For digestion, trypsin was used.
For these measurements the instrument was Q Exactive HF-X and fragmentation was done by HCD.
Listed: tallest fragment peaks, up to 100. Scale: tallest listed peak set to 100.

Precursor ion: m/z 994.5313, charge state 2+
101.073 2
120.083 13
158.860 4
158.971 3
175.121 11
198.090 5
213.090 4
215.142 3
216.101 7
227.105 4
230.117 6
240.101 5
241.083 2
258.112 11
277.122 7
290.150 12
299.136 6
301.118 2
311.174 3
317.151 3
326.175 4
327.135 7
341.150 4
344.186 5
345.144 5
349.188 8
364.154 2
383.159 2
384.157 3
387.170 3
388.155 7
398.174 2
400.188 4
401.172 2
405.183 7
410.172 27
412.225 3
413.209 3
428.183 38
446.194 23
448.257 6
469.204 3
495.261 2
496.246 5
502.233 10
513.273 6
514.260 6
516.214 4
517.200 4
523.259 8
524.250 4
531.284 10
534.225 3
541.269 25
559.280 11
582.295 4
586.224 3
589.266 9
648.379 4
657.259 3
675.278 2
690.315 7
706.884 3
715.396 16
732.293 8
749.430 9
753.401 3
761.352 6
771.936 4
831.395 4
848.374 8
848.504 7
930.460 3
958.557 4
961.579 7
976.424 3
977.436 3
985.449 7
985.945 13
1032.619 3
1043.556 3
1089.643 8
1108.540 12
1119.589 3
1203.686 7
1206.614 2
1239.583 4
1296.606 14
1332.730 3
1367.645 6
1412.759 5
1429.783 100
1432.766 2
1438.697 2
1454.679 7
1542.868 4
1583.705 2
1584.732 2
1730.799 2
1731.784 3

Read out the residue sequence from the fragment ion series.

In neutral form, the 2+ precursor at m/z 994.5313 has a mass of 1987.048 Da.

y series, read from the C-terminus, starting from water plus a proton (19.018):
y1 175.121: +156.103 = R
y3 349.188: +174.067 = perhaps S + S
y4 448.257: +99.069 = V
y6 648.379: +200.122 = a mass that would fit L/I + S, or T + V
y7 749.430: +101.051 = T
y9 961.579: +212.149 = a mass that would fit L/I + V
y10 1032.619: +71.040 = A
y11 1089.643: +57.024 = G
y12 1203.686: +114.043 = N
y13 1332.730: +129.044 = E
y14 1429.783: +97.053 = P
y15 1542.868: +113.085 = L/I
Going from the last y ion to the whole peptide (MH+): 445.19 = an open gap

The b series is read from the N-terminus and starts from a proton (1.007):
b(n) 345.144: +344.137 = an open gap
b(n) 446.194: +101.050 = T
b(n) 559.280: +113.086 = L/I

Sequence with mass gaps: <gap 344.137>TLPENGA<gap 212.149>T<gap 200.122>V<gap 174.067>R. Mass does not tell L from I, so L stands for either.

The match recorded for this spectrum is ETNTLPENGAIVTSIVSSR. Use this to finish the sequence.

The gap of 344.137 is ETN, calculated 344.133.
The gap of 212.149 is IV, calculated 212.152.
The gap of 200.122 is SI, calculated 200.116.
The gap of 174.067 is SS, calculated 174.064.
Its calculated mass is 1987.022 Da, and the precursor gives 1987.048.

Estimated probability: 99%
Fragment assignments:
1429.78	y14
428.18	b4-H2O
541.27	b5-H2O
446.19	b4
715.40	y14++
559.28	b5
175.12	y1
531.28	a5
749.43	y7
1089.64	y11
349.19	y3
961.58	y9
216.10	TN internal
327.14	b3-H2O
1203.69	y12
448.26	y4
1412.76	y14-NH3
345.14	b3
198.09	TN-H2O internal
648.38	y6
213.09	b2-H2O
341.15	PEN internal
1542.87	y15
227.11	PE internal
771.94	y15++
582.30	PENGAI internal
1032.62	y10
706.88	y14-NH3++
1332.73	y13
317.15	a3
215.14	TL internal
301.12	ENG internal
398.17	PENG internal
Probable second peptide in the scan: QEFESAGMIFSATSPDDR (2+, m/z 994.45): b2 258.11, y2 290.15, b3 405.18, y4 502.23, b4 534.23, y5 589.27, y6 690.32, y7 761.35, y10 1108.54, y11 1239.58, y12 1296.61, y13 1367.65, y14 1454.68, y16 1730.80